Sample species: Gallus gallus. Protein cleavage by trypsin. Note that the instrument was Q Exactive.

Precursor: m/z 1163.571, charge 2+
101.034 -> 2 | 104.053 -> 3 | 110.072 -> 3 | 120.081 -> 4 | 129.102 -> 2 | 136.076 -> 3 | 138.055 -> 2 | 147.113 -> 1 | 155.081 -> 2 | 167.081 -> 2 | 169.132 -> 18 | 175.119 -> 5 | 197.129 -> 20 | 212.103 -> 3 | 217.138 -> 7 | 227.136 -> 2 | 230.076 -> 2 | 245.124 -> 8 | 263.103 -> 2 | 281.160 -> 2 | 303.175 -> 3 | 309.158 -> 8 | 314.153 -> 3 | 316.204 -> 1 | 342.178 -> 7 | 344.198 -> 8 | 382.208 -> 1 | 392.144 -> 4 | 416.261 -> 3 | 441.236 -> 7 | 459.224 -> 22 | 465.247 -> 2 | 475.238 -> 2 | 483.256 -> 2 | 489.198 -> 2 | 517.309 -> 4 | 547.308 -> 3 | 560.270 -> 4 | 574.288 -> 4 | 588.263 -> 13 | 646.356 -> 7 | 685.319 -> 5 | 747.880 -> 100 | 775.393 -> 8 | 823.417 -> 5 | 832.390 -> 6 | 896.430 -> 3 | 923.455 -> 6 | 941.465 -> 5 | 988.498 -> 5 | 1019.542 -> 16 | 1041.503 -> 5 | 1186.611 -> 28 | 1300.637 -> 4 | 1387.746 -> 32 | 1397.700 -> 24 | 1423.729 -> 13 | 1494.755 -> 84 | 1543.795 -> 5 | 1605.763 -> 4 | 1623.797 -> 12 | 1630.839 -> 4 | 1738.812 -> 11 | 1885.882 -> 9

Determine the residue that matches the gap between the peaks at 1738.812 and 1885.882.
The gap comes to 147.070. The residue that fits is phenylalanine (F), residue mass 147.068.

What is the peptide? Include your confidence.
MLPVFDEPPNPTNVEETLQR (0.99)

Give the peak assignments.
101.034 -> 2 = unknown | 104.053 -> 3 = immonium M | 110.072 -> 3 = unknown | 120.081 -> 4 = immonium F | 129.102 -> 2 = unknown | 136.076 -> 3 = unknown | 138.055 -> 2 = unknown | 147.113 -> 1 = unknown | 155.081 -> 2 = unknown | 167.081 -> 2 = unknown | 169.132 -> 18 = internal PV-CO | 175.119 -> 5 = y1 | 197.129 -> 20 = internal PV | 212.103 -> 3 = internal PN | 217.138 -> 7 = a2 | 227.136 -> 2 = unknown | 230.076 -> 2 = unknown | 245.124 -> 8 = unknown | 263.103 -> 2 = internal FD | 281.160 -> 2 = unknown | 303.175 -> 3 = y2 | 309.158 -> 8 = internal PPN | 314.153 -> 3 = unknown | 316.204 -> 1 = unknown | 342.178 -> 7 = b3 | 344.198 -> 8 = internal PVF | 382.208 -> 1 = unknown | 392.144 -> 4 = internal FDE | 416.261 -> 3 = y3 | 441.236 -> 7 = unknown | 459.224 -> 22 = internal PVFD | 465.247 -> 2 = unknown | 475.238 -> 2 = unknown | 483.256 -> 2 = unknown | 489.198 -> 2 = internal FDEP | 517.309 -> 4 = y4 | 547.308 -> 3 = unknown | 560.270 -> 4 = unknown | 574.288 -> 4 = unknown | 588.263 -> 13 = internal PVFDE | 646.356 -> 7 = y5 | 685.319 -> 5 = internal PVFDEP | 747.880 -> 100 = y13++ | 775.393 -> 8 = y6 | 823.417 -> 5 = unknown | 832.390 -> 6 = b7 | 896.430 -> 3 = unknown | 923.455 -> 6 = unknown | 941.465 -> 5 = unknown | 988.498 -> 5 = y8 | 1019.542 -> 16 = unknown | 1041.503 -> 5 = y18++ | 1186.611 -> 28 = y10 | 1300.637 -> 4 = y11 | 1387.746 -> 32 = unknown | 1397.700 -> 24 = y12 | 1423.729 -> 13 = unknown | 1494.755 -> 84 = y13 | 1543.795 -> 5 = unknown | 1605.763 -> 4 = y14-H2O | 1623.797 -> 12 = y14 | 1630.839 -> 4 = unknown | 1738.812 -> 11 = y15 | 1885.882 -> 9 = y16